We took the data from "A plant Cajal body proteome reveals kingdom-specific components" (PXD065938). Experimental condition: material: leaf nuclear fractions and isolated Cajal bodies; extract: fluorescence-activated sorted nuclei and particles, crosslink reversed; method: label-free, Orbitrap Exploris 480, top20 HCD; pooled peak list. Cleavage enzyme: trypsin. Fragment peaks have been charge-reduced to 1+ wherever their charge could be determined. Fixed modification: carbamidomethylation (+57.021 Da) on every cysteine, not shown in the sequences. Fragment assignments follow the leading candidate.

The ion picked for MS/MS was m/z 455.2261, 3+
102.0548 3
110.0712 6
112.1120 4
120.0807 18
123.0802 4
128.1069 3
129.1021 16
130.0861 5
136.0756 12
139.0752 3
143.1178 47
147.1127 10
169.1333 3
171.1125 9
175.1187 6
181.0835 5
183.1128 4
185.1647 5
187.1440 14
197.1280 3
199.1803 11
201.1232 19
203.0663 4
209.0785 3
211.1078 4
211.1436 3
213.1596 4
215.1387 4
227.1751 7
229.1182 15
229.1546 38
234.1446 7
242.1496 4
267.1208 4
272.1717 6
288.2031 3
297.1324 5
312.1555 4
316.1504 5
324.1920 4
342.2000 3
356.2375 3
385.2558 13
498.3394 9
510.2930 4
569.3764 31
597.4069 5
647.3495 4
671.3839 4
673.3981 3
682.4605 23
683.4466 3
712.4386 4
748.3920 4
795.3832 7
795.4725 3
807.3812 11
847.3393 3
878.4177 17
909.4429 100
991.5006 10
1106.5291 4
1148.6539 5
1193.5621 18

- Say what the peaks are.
  147.1127 = y1 +K, 234.1446 = y2 +S, 510.2930 = y4 +YL, 647.3495 = y5 +H, 807.3812 = y6 +C, 878.4177 = y7 +A, 991.5006 = y8 +L, 1106.5291 = y9 +D, 1193.5621 = y10 +S, 171.1125 = b2 +GL, 129.1021 = y1-18, 130.0861 = y1-17, 143.1178 = a2, 316.1504 = internal-LSD, 110.0712 = immonium H, 136.0756 = immonium Y

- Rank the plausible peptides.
  GLSDLACHYLSK
Estimated probability: 99%